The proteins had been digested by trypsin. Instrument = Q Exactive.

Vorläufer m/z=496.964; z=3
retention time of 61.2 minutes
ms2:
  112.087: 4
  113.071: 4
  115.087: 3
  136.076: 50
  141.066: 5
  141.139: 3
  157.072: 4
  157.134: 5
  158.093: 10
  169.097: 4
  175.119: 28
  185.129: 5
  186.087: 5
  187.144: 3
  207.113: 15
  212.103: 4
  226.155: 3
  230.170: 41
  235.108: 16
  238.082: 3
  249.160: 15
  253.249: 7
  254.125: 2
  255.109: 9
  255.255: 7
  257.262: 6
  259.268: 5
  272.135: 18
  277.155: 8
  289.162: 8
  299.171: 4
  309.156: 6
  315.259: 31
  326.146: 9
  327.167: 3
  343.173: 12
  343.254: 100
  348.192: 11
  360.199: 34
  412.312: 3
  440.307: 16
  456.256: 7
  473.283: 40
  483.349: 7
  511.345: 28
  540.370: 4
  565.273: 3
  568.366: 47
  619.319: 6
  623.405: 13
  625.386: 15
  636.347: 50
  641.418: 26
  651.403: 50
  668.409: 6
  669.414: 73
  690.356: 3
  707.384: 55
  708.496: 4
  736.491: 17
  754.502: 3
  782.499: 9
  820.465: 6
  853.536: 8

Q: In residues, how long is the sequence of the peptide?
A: 12 residues in total.

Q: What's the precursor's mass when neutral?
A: It is 1487.870 Da, since (m/z − 1.00728) × 3 gives that value.

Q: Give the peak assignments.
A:
175.12	y(1)+ +R
289.16	y(2)+ +N
360.20	y(3)+ +A
473.28	y(4)+ +L
636.35	y(5)+ +Y
707.38	y(6)+ +A
820.47	y(7)+ +I
343.25	b(1)+ +(tmt)-L
440.31	b(2)+ +P
511.35	b(3)+ +A
568.37	b(4)+ +G
669.41	b(5)+ +T
782.50	b(6)+ +I
853.54	b(7)+ +A
158.09	y(1)-NH3+
272.14	y(2)-NH3+
343.17	y(3)-NH3+
456.26	y(4)-NH3+
619.32	y(5)-NH3+
690.36	y(6)-NH3+
651.40	b(5)-H2O+
315.26	a(1)+
412.31	a(2)+
483.35	a(3)+
540.37	a(4)+
641.42	a(5)+
754.50	a(6)+
157.13	internal IA-CO
169.10	internal PA
185.13	internal IA
186.09	internal AN
207.11	internal AY-CO
235.11	internal AY
249.16	internal YL-CO
277.16	internal YL
299.17	internal LAN
327.17	internal PAGT
348.19	internal IAY
112.09	Imm-R-NH3
136.08	Imm-Y
230.17	cleaved tag

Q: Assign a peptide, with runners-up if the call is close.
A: (tmt)-LPAGTIAYLANR (99%)

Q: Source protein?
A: Cupin type-1 domain-containing protein (KIW84_033460, A0A9D5B356, Pisum sativum), residues 123 to 134 (shared; other genes: 8).

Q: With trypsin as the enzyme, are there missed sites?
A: It has none.